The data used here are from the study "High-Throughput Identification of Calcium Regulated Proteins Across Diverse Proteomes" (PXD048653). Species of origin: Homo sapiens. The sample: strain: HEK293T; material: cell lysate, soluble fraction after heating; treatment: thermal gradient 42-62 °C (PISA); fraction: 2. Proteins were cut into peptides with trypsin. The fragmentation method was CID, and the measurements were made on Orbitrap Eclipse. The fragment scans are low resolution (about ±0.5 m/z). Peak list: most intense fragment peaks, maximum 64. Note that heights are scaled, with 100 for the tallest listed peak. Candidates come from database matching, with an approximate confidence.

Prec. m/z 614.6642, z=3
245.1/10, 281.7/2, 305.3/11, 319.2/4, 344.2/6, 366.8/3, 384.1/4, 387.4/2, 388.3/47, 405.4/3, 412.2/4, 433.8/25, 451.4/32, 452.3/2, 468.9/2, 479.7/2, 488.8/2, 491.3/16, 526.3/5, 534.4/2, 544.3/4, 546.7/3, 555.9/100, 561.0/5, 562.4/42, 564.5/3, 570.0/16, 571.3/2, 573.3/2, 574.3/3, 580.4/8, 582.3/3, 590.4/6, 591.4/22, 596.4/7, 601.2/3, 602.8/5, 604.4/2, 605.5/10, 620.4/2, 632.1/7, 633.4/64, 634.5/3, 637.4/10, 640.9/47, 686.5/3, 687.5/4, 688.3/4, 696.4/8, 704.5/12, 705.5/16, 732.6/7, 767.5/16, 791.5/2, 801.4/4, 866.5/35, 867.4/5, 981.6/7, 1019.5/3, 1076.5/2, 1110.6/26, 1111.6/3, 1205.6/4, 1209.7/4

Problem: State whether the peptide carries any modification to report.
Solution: Yes, the peptide is modified: a TMTpro tag on K14.

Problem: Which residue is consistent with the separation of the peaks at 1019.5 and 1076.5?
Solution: The two peaks differ by 57.0; this matches glycine (G), residue mass 57.0.

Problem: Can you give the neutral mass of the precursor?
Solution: 1840.971 Da, the result of (m/z minus 1.00728) times 3.

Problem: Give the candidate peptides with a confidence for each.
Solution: YTLNVLSDLGEGEK[+304.2071], confident, 99%

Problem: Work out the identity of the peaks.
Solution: y3++ (319.2); y5++ (412.2); y1+ (451.4); y1+ isotope (452.3); y6++ (468.9); y7++ (526.3); y2-H2O+ (562.4); y8++ (570.0); b5-NH3+ (574.3); y2+ (580.4); b5+ (591.4); y3-NH3+ (620.4); y3+ (637.4); b6-H2O+ (686.5); b13++ (696.4); b6+ (704.5); b7+ (791.5); b9+ (1019.5); b10+ (1076.5); b11+ (1205.6)